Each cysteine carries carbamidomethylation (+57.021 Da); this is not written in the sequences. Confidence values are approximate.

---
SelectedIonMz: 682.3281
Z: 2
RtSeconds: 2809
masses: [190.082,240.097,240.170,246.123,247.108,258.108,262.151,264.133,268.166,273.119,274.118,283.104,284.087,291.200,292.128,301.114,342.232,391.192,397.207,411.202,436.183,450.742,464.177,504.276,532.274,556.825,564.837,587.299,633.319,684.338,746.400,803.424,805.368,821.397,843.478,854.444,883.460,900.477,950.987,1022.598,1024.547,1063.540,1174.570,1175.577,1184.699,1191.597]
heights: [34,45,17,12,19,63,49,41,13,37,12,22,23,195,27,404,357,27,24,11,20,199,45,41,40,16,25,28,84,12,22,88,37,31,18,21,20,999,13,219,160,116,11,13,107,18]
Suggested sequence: [Carbamyl]-EQYPGIEIESR (near certain, 99%)
Modifications: carbamylation on the N-terminus; Chemical formula: C58H90N16O22; Calculated mass: 1362.6416 Da; Source protein: Migration and invasion enhancer 1 (MIEN1, Q9BRT3); Position in protein: 48-58; Protein's organism: Homo sapiens; Neutral mass: 1362.642 Da; Order not shown by the fragments: S10-R11
Matched peaks: 262.15: y(2), 264.13: int(QY-CO), 268.17: int(PGI), 273.12: a(2), 283.10: b(2)-H2O, 284.09: b(2)-NH3, 292.13: int(QY), 301.11: b(2), 391.19: y(3), 397.21: int(PGIE), 436.18: a(3), 450.74: y(8)^2+, 464.18: b(3), 504.28: y(4), 532.27: y(9)^2+, 587.30: y(10)-H2O^2+, 633.32: y(5), 746.40: y(6), 803.42: y(7), 900.48: y(8), 1063.54: y(9), 1174.57: y(10)-NH3, 1175.58: y(10)-NH3 isotope, 1191.60: y(10)

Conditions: The sample comes from Homo sapiens. Sample details: strain: BT-474; material: cultured breast cancer cells; extract: full proteome, hydrophilic strong anion exchange fractionation; fraction: 17. The proteins underwent trypsin digestion. These are HCD spectra.